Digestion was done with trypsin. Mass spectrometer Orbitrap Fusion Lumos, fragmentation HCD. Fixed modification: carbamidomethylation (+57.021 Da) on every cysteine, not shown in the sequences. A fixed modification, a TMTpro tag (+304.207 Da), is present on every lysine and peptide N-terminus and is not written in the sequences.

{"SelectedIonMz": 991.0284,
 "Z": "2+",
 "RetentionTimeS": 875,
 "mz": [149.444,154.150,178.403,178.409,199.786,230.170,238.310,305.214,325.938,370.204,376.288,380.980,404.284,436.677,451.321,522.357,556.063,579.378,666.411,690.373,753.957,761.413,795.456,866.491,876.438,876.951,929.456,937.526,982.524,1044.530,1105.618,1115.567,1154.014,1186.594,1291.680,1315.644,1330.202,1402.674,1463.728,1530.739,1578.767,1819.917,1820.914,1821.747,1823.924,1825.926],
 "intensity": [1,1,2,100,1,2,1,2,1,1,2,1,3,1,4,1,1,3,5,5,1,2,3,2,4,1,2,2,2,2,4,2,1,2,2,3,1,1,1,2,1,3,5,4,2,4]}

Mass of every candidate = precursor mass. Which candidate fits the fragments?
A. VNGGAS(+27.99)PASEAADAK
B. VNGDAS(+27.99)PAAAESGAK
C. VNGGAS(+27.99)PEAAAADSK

B, which is VNGDAS(+27.99)PAAAESGAK.

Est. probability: 0.90
Marked peaks: 305.214 tag ion | 376.288 a1 | 404.284 b1 | 451.321 y1 | 522.357 y2 | 579.378 y3 | 666.411 y4 | 690.373 b4 | 761.413 b5 | 795.456 y5 | 866.491 y6 | 876.438 b6 | 937.526 y7 | 982.524 prec-NH3++ | 1044.530 b8 | 1105.618 y9 | 1115.567 b9 | 1186.594 b10 | 1291.680 y11 | 1315.644 b11 | 1402.674 b12 | 1463.728 y13 | 1530.739 b14